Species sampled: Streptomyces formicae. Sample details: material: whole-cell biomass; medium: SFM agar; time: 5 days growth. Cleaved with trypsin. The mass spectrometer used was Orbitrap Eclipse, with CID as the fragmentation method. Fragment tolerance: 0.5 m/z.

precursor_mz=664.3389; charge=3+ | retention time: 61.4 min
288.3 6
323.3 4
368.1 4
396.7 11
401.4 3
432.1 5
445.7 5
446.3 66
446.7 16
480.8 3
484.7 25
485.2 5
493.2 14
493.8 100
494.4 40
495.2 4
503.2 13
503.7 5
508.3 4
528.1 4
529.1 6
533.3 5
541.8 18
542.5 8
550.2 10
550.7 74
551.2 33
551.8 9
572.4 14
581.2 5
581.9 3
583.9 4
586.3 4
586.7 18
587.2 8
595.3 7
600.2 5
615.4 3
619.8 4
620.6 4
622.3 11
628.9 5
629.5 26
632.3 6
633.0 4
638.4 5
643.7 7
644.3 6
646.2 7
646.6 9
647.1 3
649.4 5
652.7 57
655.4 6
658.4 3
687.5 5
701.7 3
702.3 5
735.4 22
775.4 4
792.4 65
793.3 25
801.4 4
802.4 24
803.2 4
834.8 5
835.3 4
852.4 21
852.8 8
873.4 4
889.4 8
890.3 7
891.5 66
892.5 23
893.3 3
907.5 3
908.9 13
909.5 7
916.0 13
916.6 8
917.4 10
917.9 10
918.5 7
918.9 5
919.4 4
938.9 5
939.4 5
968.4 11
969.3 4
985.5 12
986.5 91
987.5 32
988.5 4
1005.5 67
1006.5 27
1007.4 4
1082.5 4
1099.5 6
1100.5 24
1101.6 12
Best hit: (tmtpro)-DSDLGVNPSN(deam)DGNIIR
Match probability: 98%
Modifications: a TMTpro tag on the N-terminus and deamidation on N10
Monoisotopic mass: 1989.9928 Da
Backbone bonds with an ion: 11 of 15
Source protein: Ribosome-recycling factor (frr, A0A291QH91)
Precursor neutral mass: 1989.995 Da
Order not shown by the fragments: D1-D3, G12-I14
Annotation:
- 288.3: y_2
- 446.3: b_6++
- 493.8: y_9++
- 541.8: y_10-H2O++
- 550.7: y_10++
- 572.4: y_5
- 622.3: b_3
- 628.9: y_12++
- 652.7: b_10++
- 735.4: b_4
- 792.4: b_5
- 793.3: b_5 isotope
- 802.4: y_7
- 852.4: b_14++
- 873.4: b_6-H2O
- 889.4: y_8
- 891.5: b_6
- 892.5: b_6 isotope
- 908.9: b_15++
- 968.4: y_9-H2O
- 969.3: y_9-H2O isotope
- 986.5: y_9
- 987.5: y_9 isotope
- 1005.5: b_7
- 1006.5: b_7 isotope
- 1100.5: y_10
- 1101.6: y_10 isotope